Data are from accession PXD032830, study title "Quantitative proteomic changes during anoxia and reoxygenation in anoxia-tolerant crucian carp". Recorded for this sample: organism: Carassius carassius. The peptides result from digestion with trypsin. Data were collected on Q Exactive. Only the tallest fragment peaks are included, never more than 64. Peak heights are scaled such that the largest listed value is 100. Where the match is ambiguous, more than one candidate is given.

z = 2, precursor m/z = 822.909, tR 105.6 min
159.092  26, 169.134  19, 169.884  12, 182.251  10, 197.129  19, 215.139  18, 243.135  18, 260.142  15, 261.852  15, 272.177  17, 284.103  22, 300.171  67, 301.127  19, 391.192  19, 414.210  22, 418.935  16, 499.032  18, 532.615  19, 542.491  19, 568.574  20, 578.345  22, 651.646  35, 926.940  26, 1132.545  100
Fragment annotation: 391.192: y3, 1132.545: y9, 300.171: b2, 414.210: b3, 272.177: a2, 301.127: int. WN, 159.092: imm. W
Candidate: IWNVVNWENVSER
How sure: 55%
Other contenders: none found